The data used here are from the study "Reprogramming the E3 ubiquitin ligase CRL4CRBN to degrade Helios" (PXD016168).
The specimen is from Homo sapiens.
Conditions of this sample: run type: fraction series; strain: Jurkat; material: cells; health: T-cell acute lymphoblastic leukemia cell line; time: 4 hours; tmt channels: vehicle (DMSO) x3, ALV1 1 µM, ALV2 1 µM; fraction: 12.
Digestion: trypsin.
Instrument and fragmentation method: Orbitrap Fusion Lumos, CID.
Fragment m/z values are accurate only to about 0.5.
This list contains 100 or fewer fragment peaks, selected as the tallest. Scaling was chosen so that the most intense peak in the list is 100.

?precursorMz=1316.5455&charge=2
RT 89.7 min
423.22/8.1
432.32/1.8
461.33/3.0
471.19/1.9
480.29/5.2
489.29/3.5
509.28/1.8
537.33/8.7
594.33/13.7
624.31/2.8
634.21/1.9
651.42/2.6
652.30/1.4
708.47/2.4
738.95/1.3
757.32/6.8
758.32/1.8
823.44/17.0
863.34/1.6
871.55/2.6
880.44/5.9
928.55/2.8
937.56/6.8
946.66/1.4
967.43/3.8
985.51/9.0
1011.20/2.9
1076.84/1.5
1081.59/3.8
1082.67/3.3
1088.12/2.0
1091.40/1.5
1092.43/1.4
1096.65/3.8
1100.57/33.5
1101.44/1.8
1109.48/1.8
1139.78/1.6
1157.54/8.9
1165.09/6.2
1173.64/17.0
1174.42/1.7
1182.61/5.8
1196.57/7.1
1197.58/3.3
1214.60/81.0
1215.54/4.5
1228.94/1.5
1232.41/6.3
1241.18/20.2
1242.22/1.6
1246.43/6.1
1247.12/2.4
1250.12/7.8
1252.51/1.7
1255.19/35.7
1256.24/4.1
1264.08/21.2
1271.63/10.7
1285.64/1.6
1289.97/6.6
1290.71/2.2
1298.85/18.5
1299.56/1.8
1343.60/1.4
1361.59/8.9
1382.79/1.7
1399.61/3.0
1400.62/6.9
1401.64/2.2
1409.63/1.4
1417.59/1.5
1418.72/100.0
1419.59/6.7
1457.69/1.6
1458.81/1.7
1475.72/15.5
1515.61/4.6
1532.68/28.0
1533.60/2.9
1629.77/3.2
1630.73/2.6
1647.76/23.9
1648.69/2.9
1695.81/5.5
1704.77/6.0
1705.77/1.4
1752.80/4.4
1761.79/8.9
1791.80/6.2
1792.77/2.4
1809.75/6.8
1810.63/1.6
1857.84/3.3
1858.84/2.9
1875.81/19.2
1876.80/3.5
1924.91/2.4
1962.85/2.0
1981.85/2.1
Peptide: [+229.1629]-GSYGGGDGGYNGFGGDGGNYGGGPGYS (0.99)
Modifications: a TMT 6/10/11-plex tag on the N-terminus
Chemical formula: C110[13C]4H151N30[15N]O42
Mass error: +1.0 ppm
Intensity explained: 64%
Source protein: Heterogeneous nuclear ribonucleoprotein A3 (HNRNPA3, P51991)
Location: 258-284
Cleavage: one end was not made by the enzyme
Order not fixed by the main ion series: G1-G5, N11-G12, F13-G14, G15-D16, Y20-G22, P24-S27
Matched peaks: 1418.72 [y16 or b13], 1214.60 [b11 or y14], 1100.57 [b10 or y12], 1532.68 [y17], 1647.76 [b16], 1875.81 [b19], 823.44 [b7], 1475.72 [b14], 594.33 [y7 or b4], 1271.63 [b12], 985.51 [y11], 1761.79 [b18], 1157.54 [y13], 1361.59 [y15], 537.33 [y6 or b3], 423.22 [y4], 757.32 [y8], 937.56 [b9], 1809.75 [y20], 1791.80 [y20-H2O], 1704.77 [b17], 880.44 [b8], 1695.81 [y18], 480.29 [y5], 1752.80 [y19], 967.43 [y11-H2O], 1876.80 [b19 13C], 1857.84 [b19-H2O], 1629.77 [b16-H2O], 1648.69 [b16 13C], 1533.60 [y17 13C], 928.55 [y10], 651.42 [b5], 871.55 [y9], 708.47 [b6], 1924.91 [y21], 1981.85 [y22], 758.32 [y8 13C], 1457.69 [b14-H2O], 1810.63 [y20 13C], 1343.60 [y15-H2O], 652.30 [b5 13C], 1705.77 [b17 13C]